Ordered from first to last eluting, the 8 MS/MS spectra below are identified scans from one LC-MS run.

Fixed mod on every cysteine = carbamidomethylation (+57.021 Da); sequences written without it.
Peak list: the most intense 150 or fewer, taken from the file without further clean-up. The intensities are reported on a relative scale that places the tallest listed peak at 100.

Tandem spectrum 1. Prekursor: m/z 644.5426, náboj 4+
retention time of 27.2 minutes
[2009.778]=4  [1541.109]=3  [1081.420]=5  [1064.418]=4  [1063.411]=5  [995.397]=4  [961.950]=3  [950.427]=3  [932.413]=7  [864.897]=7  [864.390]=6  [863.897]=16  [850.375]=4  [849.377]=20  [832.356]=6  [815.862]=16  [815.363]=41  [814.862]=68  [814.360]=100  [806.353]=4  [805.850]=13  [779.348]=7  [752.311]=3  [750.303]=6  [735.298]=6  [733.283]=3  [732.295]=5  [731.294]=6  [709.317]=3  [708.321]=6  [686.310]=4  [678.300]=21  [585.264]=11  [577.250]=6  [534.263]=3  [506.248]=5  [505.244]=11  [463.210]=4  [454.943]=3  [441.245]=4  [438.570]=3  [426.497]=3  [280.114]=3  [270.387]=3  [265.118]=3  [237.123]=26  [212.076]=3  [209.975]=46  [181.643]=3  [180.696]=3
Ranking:
1. TYGGQENVVPDRTDTYTTNQCR (confidence 90%)
Chemical formula: C105H163N33O41S; Order taken from the database: T1-Y2, G3-N7, P10-D11, R12-Y16, Q20-R22
Peaks accounted for:
a2: 237.123
b2: 265.118
y3: 463.210
y4: 577.250
int PDRTD: 585.264
y5: 678.300
int PDRTDT: 686.310
y11^2: 708.321
b7-17: 733.283
b7: 750.303
y6: 779.348
y13-17^2: 805.850
y13-17^2 isotope: 806.353
y13^2: 814.360
y13^2 isotope: 814.862
y13^2 2nd isotope: 815.363
y13^2 3rd isotope: 815.862
b8-17: 832.356
b8: 849.377
b8 isotope: 850.375
y14^2: 863.897

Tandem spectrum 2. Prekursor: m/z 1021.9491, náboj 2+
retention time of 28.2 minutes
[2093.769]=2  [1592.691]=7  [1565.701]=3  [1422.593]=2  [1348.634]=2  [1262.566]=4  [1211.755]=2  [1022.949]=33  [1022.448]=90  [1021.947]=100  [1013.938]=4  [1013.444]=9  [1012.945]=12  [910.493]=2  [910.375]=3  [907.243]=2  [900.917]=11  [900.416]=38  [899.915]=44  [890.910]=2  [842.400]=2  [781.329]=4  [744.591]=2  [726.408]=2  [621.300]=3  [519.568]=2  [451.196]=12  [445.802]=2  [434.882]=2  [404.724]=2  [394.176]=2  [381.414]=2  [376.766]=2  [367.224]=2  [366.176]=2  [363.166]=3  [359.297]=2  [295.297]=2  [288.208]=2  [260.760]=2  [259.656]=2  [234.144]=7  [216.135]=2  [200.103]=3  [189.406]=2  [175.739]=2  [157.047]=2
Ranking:
1. EDVREVNAGYECGIGCSK (confidence 90%)
Chemical formula: C82H131N25O32S2; Order taken from the database: E1-D2, V3-N7, A8-Y10, G13-I14, S17-K18
Peaks accounted for:
y2-18: 216.135
y2: 234.144
y3: 394.176
y4: 451.196
y6: 621.300
y7: 781.329
b7: 842.400
y16-18^2: 890.910
y16^2: 899.915
y16^2 isotope: 900.416
y16^2 2nd isotope: 900.917
y8: 910.375
precursor-18^2: 1012.945
precursor-18^2 isotope: 1013.444
precursor-18^2 2nd isotope: 1013.938
precursor^2: 1021.947
precursor^2 isotope: 1022.448
precursor^2 2nd isotope: 1022.949
b11: 1262.566
b12: 1422.593
b14: 1592.691

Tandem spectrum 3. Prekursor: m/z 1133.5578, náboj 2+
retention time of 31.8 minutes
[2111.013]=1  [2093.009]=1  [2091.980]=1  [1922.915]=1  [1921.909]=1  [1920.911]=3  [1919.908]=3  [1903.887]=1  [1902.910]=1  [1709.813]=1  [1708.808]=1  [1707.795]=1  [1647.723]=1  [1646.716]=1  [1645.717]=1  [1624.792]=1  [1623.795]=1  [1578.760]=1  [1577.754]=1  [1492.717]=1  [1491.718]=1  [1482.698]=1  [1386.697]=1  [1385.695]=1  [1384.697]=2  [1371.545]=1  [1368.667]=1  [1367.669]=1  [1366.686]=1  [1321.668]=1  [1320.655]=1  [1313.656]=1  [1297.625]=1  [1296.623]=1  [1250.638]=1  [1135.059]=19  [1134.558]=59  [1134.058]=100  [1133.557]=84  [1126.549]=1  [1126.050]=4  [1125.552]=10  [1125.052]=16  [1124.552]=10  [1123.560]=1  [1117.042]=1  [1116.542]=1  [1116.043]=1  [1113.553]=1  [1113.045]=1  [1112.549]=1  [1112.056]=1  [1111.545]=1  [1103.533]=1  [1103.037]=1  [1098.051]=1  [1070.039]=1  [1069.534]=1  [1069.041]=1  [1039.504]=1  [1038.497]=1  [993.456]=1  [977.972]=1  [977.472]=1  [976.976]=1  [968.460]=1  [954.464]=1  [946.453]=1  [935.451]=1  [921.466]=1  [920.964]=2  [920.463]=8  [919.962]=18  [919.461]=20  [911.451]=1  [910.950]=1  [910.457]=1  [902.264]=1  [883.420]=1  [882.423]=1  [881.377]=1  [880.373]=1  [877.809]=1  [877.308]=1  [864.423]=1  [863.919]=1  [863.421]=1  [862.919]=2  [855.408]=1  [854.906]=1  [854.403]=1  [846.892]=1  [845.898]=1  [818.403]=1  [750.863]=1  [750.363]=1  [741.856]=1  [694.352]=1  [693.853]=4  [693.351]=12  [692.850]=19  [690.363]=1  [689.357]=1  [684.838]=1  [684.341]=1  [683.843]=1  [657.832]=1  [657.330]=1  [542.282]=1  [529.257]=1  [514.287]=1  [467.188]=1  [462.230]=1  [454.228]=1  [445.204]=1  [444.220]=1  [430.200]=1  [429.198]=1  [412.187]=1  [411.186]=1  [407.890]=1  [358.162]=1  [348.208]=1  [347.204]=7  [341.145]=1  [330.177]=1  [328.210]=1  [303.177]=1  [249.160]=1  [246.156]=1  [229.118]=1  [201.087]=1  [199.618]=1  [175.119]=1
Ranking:
1. EAIDLPQDAPNRQEVQDTAR (confidence 99%)
Chemical formula: C93H152N30O36; Order taken from the database: P6-Q7, P10-R12, V15-Q16
Peaks accounted for:
y1: 175.119
b2: 201.087
int ID: 229.118
y2: 246.156
y3-17: 330.177
int PQD: 341.145
y3: 347.204
y3 isotope: 348.208
b4-18: 411.186
b4: 429.198
b4 isotope: 430.200
y4-18: 444.220
y4-17: 445.204
int DLPQ: 454.228
y4: 462.230
a5: 514.287
b5: 542.282
y11^2: 657.330
y11^2 isotope: 657.832
y12-18^2: 683.843
y12-18^2 isotope: 684.341
y12-18^2 2nd isotope: 684.838
y6: 689.357
y6 isotope: 690.363
y12^2: 692.850
y12^2 isotope: 693.351
y12^2 2nd isotope: 693.853
y12^2 3rd isotope: 694.352
y13-17^2: 741.856
y13^2: 750.363
y13^2 isotope: 750.863
y7: 818.403
y15-17^2: 854.403
y15-17^2 isotope: 854.906
y15-17^2 2nd isotope: 855.408
y15^2: 862.919
y15^2 isotope: 863.421
y15^2 2nd isotope: 863.919
y15^2 3rd isotope: 864.423
b8: 882.423
b8 isotope: 883.420
y16-18^2: 910.457
y16-17^2: 910.950
y16-17^2 isotope: 911.451
y16^2: 919.461
y16^2 isotope: 919.962
y16^2 2nd isotope: 920.463
y16^2 3rd isotope: 920.964
b9-18: 935.451
y8: 946.453
y17-17^2: 968.460
y17^2: 976.976
y17^2 isotope: 977.472
y17^2 2nd isotope: 977.972
y19^2: 1069.041
y19^2 isotope: 1069.534
y19^2 2nd isotope: 1070.039
precursor-18^2: 1124.552
precursor-17^2: 1125.052
precursor-17^2 isotope: 1125.552
precursor-17^2 2nd isotope: 1126.050
precursor-17^2 3rd isotope: 1126.549
precursor^2: 1133.557
precursor^2 isotope: 1134.058
precursor^2 2nd isotope: 1134.558
precursor^2 3rd isotope: 1135.059
y11-17: 1296.623
y11-17 isotope: 1297.625
y11: 1313.656
b12: 1320.655
b12 isotope: 1321.668
y12-18: 1366.686
y12-17: 1367.669
y12-17 isotope: 1368.667
y12: 1384.697
y12 isotope: 1385.695
y12 2nd isotope: 1386.697
y13-17: 1482.698
b14: 1577.754
b14 isotope: 1578.760
y15-17: 1707.795
y15-17 isotope: 1708.808
y15-17 2nd isotope: 1709.813
b17: 1919.908
b17 isotope: 1920.911
b17 2nd isotope: 1921.909
b17 3rd isotope: 1922.915
b19: 2091.980

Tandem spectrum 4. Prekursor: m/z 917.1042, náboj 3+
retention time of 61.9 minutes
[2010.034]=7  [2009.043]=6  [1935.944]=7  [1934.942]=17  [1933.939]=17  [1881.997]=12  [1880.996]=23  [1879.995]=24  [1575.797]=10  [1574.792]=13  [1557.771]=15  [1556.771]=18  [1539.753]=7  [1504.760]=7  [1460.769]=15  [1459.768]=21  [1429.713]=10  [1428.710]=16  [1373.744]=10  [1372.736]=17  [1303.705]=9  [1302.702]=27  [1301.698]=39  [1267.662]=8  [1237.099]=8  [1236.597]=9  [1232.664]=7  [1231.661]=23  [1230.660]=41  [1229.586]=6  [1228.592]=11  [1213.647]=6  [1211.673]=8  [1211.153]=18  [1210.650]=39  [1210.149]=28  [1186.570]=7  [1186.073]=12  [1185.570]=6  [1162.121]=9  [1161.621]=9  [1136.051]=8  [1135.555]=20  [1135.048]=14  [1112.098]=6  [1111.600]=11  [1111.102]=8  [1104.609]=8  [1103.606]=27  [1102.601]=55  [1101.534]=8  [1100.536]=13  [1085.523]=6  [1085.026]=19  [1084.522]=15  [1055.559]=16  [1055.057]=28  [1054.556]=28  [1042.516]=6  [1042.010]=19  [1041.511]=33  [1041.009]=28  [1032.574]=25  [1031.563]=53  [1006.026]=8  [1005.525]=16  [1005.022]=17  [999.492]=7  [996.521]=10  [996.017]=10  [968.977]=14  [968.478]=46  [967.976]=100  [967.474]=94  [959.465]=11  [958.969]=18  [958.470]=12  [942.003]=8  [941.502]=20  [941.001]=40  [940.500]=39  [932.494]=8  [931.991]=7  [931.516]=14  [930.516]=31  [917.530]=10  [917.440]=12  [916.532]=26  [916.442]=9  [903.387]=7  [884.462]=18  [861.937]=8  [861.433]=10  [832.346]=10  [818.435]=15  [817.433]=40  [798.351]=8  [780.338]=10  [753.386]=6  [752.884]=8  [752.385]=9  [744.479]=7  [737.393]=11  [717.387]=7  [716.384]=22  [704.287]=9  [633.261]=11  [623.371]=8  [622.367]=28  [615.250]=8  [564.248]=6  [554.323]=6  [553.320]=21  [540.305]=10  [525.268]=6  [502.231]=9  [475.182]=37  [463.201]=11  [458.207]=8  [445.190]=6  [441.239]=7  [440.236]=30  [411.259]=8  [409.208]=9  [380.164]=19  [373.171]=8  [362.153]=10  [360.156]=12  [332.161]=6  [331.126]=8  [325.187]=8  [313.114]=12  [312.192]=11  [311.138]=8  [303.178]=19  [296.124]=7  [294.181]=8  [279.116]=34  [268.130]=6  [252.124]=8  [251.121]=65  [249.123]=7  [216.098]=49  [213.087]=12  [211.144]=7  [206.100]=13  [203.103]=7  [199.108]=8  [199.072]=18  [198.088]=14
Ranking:
1. MFTTTSFPDFDSAAQATLTYLHQR (confidence 99%)
Chemical formula: C123H181N31O39S; Order taken from the database: M1-F2, P8-D9, Q23-R24
Peaks accounted for:
int TT: 203.103
int PD: 213.087
int FT: 249.123
a2: 251.121
a2 isotope: 252.124
b2: 279.116
y2: 303.178
int SFP: 332.161
int FPD: 360.156
b3-18: 362.153
b3: 380.164
y3: 440.236
y3 isotope: 441.239
b4-18: 463.201
int PDFD: 475.182
y4: 553.320
y4 isotope: 554.323
b5-18: 564.248
y5: 716.384
y5 isotope: 717.387
b7-18: 798.351
y6: 817.433
y6 isotope: 818.435
y15^2: 861.433
y15^2 isotope: 861.937
y7: 930.516
y7 isotope: 931.516
y17-18^2: 958.470
y17-17^2: 958.969
y17-17^2 isotope: 959.465
y17^2: 967.474
y17^2 isotope: 967.976
y17^2 2nd isotope: 968.478
y17^2 3rd isotope: 968.977
y8: 1031.563
y8 isotope: 1032.574
y18^2: 1041.009
y18^2 isotope: 1041.511
y18^2 2nd isotope: 1042.010
y18^2 3rd isotope: 1042.516
y19^2: 1084.522
y19^2 isotope: 1085.026
y19^2 2nd isotope: 1085.523
y9: 1102.601
y9 isotope: 1103.606
y9 2nd isotope: 1104.609
y20^2: 1135.048
y20^2 isotope: 1135.555
y20^2 2nd isotope: 1136.051
y21^2: 1185.570
y21^2 isotope: 1186.073
y21^2 2nd isotope: 1186.570
y10: 1230.660
y10 isotope: 1231.661
y10 2nd isotope: 1232.664
y11: 1301.698
y11 isotope: 1302.702
y11 2nd isotope: 1303.705
y12: 1372.736
y12 isotope: 1373.744
y13: 1459.768
y13 isotope: 1460.769
y14-18: 1556.771
y14-18 isotope: 1557.771
y14: 1574.792
y14 isotope: 1575.797
y17: 1933.939
y17 isotope: 1934.942
y17 2nd isotope: 1935.944

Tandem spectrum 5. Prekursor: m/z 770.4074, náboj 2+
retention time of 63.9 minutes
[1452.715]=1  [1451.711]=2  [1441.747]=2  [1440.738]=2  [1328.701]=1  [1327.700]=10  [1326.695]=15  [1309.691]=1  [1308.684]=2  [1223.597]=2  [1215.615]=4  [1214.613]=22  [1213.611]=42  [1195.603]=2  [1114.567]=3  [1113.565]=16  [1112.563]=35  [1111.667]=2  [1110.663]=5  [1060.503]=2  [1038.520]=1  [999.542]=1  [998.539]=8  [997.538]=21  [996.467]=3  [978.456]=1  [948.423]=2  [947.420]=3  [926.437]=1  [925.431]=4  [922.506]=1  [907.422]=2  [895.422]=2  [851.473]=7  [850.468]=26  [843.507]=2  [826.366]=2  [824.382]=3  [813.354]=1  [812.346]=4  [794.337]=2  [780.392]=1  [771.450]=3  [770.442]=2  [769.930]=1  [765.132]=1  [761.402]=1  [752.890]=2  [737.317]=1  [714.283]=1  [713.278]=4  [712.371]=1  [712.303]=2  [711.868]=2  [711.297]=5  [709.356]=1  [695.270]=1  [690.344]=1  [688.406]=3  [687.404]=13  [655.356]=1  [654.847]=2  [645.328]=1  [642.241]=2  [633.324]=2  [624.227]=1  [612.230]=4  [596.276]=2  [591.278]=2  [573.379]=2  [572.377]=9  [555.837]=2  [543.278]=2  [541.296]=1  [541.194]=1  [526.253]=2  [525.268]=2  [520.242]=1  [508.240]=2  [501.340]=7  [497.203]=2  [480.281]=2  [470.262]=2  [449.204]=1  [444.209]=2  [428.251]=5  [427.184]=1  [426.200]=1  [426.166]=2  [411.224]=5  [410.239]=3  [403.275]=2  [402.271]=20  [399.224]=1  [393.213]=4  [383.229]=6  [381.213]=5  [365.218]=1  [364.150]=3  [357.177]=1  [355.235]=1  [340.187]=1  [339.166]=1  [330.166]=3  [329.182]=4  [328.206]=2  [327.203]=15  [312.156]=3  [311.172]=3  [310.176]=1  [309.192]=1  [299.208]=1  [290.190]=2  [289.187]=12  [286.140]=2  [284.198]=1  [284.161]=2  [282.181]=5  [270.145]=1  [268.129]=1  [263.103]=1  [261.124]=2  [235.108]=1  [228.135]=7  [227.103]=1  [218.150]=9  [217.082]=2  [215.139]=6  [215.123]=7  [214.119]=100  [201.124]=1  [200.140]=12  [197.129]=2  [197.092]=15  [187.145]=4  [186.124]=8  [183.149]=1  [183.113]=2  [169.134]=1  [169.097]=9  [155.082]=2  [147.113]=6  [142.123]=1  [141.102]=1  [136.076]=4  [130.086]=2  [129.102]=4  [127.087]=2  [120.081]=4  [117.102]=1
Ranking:
1. VNLTDFYDAVLAAK (confidence 99%)
Chemical formula: C71H110N16O22; Order taken from the database: none
Peaks accounted for:
imm(F): 120.081
y1-18: 129.102
y1-17: 130.086
imm(Y): 136.076
y1: 147.113
a2: 186.124
int LT-28: 187.145
b2-17: 197.092
int LT-18: 197.129
y2-18: 200.140
y2-17: 201.124
b2: 214.119
b2 isotope: 215.123
int LT: 215.139
int TD: 217.082
y2: 218.150
int NL: 228.135
int DF-28: 235.108
int DF: 263.103
int AVL: 284.198
int DAV: 286.140
y3: 289.187
y3 isotope: 290.190
a3: 299.208
b3-18: 309.192
b3-17: 310.176
int NLT-18: 311.172
int LTD-18: 312.156
b3: 327.203
b3 isotope: 328.206
int NLT: 329.182
int LTD: 330.166
int AVLA: 355.235
int TDF: 364.150
int DAVL: 399.224
y4: 402.271
y4 isotope: 403.275
b4-18: 410.239
b4-17: 411.224
int DFY: 426.166
b4: 428.251
int NLTD: 444.209
int YDAV: 449.204
int FYDA: 497.203
y5: 501.340
b5-18: 525.268
b5-17: 526.253
int DFYD: 541.194
b5: 543.278
y6: 572.377
y6 isotope: 573.379
y12-18^2: 654.847
y7: 687.404
y7 isotope: 688.406
b6: 690.344
y13-18^2: 711.868
y13-18^2 isotope: 712.371
precursor-18^2: 761.402
y8: 850.468
y8 isotope: 851.473
y9: 997.538
y9 isotope: 998.539
y9 2nd isotope: 999.542
y10: 1112.563
y10 isotope: 1113.565
y10 2nd isotope: 1114.567
y11-18: 1195.603
y11: 1213.611
y11 isotope: 1214.613
y11 2nd isotope: 1215.615
y12-18: 1308.684
y12-18 isotope: 1309.691
y12: 1326.695
y12 isotope: 1327.700
y12 2nd isotope: 1328.701
y13: 1440.738
y13 isotope: 1441.747

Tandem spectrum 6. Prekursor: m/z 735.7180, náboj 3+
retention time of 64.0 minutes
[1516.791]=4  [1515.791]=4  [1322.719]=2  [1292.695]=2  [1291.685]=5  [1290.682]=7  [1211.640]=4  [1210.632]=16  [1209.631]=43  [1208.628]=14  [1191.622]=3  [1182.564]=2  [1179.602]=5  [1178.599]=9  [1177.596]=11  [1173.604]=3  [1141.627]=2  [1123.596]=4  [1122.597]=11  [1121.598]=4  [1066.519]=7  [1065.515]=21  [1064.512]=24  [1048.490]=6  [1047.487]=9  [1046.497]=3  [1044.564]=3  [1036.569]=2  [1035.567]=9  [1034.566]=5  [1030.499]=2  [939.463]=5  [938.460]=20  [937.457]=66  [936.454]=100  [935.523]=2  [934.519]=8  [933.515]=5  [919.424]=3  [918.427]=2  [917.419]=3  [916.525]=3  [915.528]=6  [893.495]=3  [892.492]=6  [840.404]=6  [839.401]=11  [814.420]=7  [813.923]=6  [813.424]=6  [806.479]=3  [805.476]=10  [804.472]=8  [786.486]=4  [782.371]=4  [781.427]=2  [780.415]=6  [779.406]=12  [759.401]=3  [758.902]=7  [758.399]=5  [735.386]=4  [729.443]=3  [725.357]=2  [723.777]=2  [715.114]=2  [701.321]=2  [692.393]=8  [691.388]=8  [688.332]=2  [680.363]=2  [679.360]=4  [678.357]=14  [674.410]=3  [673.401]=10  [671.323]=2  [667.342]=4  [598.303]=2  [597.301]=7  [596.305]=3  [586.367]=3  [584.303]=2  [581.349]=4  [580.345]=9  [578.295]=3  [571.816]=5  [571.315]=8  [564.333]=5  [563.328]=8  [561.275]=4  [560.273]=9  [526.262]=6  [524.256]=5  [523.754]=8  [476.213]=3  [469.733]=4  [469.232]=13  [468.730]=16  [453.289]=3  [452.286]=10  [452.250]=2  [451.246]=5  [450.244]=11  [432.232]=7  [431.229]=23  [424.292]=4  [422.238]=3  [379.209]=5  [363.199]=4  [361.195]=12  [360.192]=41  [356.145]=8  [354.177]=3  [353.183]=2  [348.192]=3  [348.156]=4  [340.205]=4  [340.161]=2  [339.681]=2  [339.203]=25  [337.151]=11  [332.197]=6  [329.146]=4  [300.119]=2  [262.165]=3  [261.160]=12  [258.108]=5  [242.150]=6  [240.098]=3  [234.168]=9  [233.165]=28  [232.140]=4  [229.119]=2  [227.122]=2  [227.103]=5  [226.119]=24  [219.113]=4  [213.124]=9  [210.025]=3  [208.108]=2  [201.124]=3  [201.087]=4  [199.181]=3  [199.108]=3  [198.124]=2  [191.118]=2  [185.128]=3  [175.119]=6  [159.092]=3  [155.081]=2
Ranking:
1. IDLNQLSEAESLLTPTYAAR (confidence 90%)
Chemical formula: C96H157N25O34; Order taken from the database: I1-D2, L3-Q5, L6-L12, P15-A19
Peaks accounted for:
y1: 175.119
a2: 201.124
b2: 229.119
y6^2: 339.681
b5: 584.303
y6: 678.357
y6 isotope: 679.360
y6 2nd isotope: 680.363
y7: 779.406
y7 isotope: 780.415
y8: 892.492
y8 isotope: 893.495
b11-18: 1182.564
Likely also present: FLSSTELQIAFGR/2 at m/z 734.89, with y2 232.140, b2 261.160, b3 348.192, y3 379.209, y4 450.244, y5 563.328, y6 691.388, y7 804.472, y8 933.515, y9 1034.566, y10 1121.598, y11 1208.628

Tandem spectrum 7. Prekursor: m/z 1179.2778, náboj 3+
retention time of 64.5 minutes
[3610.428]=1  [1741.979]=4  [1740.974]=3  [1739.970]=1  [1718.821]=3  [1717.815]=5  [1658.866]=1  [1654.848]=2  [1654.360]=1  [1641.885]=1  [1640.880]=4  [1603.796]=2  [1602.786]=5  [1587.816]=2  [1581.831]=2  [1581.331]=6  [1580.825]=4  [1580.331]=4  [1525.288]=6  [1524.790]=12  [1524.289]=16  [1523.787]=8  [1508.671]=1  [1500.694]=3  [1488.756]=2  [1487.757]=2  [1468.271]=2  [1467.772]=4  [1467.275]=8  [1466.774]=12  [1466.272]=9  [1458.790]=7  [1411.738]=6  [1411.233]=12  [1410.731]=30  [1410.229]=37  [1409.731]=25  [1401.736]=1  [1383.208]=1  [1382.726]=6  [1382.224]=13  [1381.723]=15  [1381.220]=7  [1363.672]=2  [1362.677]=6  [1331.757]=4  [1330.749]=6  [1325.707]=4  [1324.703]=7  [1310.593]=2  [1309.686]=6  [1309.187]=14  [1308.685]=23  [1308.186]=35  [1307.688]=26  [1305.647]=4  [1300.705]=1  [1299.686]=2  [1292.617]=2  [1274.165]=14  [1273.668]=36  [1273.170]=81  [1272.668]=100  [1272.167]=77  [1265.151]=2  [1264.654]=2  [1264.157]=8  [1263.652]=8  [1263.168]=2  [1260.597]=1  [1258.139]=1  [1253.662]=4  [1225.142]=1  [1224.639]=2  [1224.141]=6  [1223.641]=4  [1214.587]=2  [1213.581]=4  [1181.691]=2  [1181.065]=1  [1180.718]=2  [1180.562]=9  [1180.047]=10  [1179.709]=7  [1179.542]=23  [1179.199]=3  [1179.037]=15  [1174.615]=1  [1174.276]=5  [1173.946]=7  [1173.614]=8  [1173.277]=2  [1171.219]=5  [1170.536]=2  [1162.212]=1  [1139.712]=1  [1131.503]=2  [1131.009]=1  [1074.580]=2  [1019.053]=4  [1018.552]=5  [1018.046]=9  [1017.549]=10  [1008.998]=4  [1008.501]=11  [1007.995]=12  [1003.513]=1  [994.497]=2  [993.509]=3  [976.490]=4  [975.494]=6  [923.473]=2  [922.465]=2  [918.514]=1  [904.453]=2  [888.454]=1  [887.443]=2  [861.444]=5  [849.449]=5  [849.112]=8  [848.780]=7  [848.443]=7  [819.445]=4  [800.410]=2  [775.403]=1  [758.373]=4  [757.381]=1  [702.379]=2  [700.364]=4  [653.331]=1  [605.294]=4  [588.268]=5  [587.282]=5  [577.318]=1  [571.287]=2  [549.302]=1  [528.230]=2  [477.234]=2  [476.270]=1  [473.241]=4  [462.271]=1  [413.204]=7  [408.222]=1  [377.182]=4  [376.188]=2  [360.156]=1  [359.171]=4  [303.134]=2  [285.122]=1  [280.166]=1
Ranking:
1. QTFLDLGFAPPSNAYLNQIDLSRPEVTYPLR (confidence 90%)
Chemical formula: C162H247N41O48; Order taken from the database: Q1-F3, P11-N13, A14-D20, L21-R31
Peaks accounted for:
b3-18: 359.171
b3-17: 360.156
int FLD: 376.188
b3: 377.182
b4-17: 473.241
int TFLD: 477.234
b5-18: 587.282
b5-17: 588.268
b5: 605.294
b6-18: 700.364
b7-18: 757.381
b7-17: 758.373
b7: 775.403
b8-18: 904.453
b8: 922.465
b8 isotope: 923.473
b9-18: 975.494
b9-18 isotope: 976.490
b9: 993.509
y18^2: 1074.580
precursor-18^3: 1173.277
precursor-17^3: 1173.614
precursor-17^3 isotope: 1173.946
precursor-17^3 2nd isotope: 1174.276
precursor-17^3 3rd isotope: 1174.615
y21^2: 1223.641
y21^2 isotope: 1224.141
y21^2 2nd isotope: 1224.639
y21^2 3rd isotope: 1225.142
y22-18^2: 1263.168
y22-17^2: 1263.652
y22-17^2 isotope: 1264.157
y22-17^2 2nd isotope: 1264.654
y22-17^2 3rd isotope: 1265.151
y22^2: 1272.167
y22^2 isotope: 1272.668
y22^2 2nd isotope: 1273.170
y22^2 3rd isotope: 1273.668
y23^2: 1307.688
y23^2 isotope: 1308.186
y23^2 2nd isotope: 1308.685
y23^2 3rd isotope: 1309.187
y11: 1330.749
y11 isotope: 1331.757
y24^2: 1381.220
y24^2 isotope: 1381.723
y24^2 2nd isotope: 1382.224
y24^2 3rd isotope: 1382.726
y25^2: 1409.731
y25^2 isotope: 1410.229
y25^2 2nd isotope: 1410.731
y25^2 3rd isotope: 1411.233
y26^2: 1466.272
y26^2 isotope: 1466.774
y26^2 2nd isotope: 1467.275
y26^2 3rd isotope: 1467.772
y27^2: 1523.787
y27^2 isotope: 1524.289
y27^2 2nd isotope: 1524.790
y27^2 3rd isotope: 1525.288
y28^2: 1580.331
y28^2 isotope: 1580.825
y28^2 2nd isotope: 1581.331
y28^2 3rd isotope: 1581.831

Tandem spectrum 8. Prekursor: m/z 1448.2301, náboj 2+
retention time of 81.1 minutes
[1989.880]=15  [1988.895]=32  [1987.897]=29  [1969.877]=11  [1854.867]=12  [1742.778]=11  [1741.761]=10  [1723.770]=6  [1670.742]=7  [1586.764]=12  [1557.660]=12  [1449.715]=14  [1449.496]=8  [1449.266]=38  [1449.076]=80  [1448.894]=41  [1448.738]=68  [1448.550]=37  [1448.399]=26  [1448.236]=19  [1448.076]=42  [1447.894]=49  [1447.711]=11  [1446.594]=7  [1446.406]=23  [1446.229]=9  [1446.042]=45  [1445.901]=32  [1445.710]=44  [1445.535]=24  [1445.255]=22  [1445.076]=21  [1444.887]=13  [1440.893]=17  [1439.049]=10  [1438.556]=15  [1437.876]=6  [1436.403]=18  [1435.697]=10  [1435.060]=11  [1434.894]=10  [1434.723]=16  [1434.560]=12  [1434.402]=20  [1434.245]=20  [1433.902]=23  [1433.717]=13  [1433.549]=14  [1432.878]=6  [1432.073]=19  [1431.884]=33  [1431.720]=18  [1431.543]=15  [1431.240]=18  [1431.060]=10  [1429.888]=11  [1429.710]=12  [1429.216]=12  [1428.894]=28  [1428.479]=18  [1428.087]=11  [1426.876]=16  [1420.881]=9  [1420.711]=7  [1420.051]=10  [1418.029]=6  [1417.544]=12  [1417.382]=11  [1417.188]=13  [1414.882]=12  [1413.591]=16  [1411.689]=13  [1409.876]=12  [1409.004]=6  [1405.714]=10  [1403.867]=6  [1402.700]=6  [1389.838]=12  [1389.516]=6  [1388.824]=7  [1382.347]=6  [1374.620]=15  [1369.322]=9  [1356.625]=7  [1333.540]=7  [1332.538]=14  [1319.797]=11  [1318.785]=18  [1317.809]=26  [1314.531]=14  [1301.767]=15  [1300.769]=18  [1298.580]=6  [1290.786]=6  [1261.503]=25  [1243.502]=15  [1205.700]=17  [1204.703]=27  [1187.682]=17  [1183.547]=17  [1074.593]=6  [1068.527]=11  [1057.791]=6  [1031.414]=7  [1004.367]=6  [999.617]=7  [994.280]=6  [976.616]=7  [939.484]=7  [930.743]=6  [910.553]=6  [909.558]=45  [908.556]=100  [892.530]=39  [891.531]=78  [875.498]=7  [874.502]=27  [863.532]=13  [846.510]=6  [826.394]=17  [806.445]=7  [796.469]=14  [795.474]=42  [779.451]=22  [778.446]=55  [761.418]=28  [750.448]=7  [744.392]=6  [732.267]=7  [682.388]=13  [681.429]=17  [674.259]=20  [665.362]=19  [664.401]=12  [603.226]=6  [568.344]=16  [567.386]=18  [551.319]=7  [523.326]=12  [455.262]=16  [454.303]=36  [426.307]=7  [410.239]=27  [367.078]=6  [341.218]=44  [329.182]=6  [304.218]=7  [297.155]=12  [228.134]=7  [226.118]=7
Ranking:
1. ILNLLNNLPQAIATEDLEDDDSGLALD (confidence 90%)
Chemical formula: C124H203N31O48; Order taken from the database: I1-N3, P9-A11, I12-A13, T14-D27
Peaks accounted for:
int PQA: 297.155
int SGLA: 329.182
b3: 341.218
int LPQA: 410.239
a4: 426.307
b4: 454.303
int NLLN: 455.262
b5: 567.386
b6-17: 664.401
b6: 681.429
b7-17: 778.446
b7-17 isotope: 779.451
b7: 795.474
b8-17: 891.531
b8-17 isotope: 892.530
b8: 908.556
b8 isotope: 909.558
b8 2nd isotope: 910.553
y10-18: 1031.414
b11-17: 1187.682
b11: 1204.703
b11 isotope: 1205.700
b12-17: 1300.769
b12-17 isotope: 1301.767
b13: 1388.824
y19-18: 1969.877
y19: 1987.897
y19 isotope: 1988.895

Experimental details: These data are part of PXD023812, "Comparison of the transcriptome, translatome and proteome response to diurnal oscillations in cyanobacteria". Sample from Synechocystis sp. PCC 6803 substr. GT-I. The sample: strain: PCC 6803 substrain GT-I; material: cells; medium: BG-11; setting: turbidostat photobioreactor, artificial day-night light regime, 7% CO2. Digestion of the proteins employed trypsin. Run on Q Exactive HF, fragmented with HCD.